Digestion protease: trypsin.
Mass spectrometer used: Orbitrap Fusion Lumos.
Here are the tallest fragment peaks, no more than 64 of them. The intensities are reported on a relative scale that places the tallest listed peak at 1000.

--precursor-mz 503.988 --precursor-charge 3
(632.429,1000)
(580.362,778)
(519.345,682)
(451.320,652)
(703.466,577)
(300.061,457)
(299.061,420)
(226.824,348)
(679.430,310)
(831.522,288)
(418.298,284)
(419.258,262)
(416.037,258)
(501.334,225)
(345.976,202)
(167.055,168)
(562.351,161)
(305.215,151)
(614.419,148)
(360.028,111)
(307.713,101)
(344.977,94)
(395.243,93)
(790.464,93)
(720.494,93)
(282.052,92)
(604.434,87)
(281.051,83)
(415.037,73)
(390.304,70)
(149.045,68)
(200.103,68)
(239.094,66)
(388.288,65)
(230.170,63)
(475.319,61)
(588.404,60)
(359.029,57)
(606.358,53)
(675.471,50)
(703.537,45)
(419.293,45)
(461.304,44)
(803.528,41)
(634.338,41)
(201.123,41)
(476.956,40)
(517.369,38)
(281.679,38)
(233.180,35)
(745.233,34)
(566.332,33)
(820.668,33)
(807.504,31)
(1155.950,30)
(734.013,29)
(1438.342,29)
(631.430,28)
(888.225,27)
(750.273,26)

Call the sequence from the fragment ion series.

Neutral precursor mass: 1508.942 Da, from m/z 503.988 at charge 3+.

With water plus a proton (19.018) as the starting point, the y ladder from the C-terminus reads:
y1 451.320: +432.302 = K(+304.21)
y2 580.362: +129.042 = E
y3 679.430: +99.068 = V
Last y -> MH+ (whole peptide): 830.52 = a gap that this step does not resolve

b ladder from the N-terminus, baseline proton = 1.007:
b1 418.298: +417.291 = L/I with the terminal +304.21
b2 519.345: +101.047 = T
b3 632.429: +113.084 = L/I
b4 703.466: +71.037 = A
b5 831.522: +128.056 = Q
Spacing between the final b ion and MH+ minus water: 660.42 = a gap that this step does not resolve

Match: [TMTpro]-LTLAQVEK[TMTpro], calculated mass 1508.942 Da. The mass differences alone cannot distinguish L from I.

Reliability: high
Fragment ions:
internal AQ 200.103
y2-18^2 281.679
tag ion 305.215
a1 390.304
y4-18^2 395.243
b1 418.298
y1 451.320
b2-18 501.334
b2 519.345
y2-18 562.351
y2 580.362
a3 604.434
b3-18 614.419
b3 632.429
a4 675.471
y3 679.430
b4 703.466
y4-17 790.464
a5 803.528
b5 831.522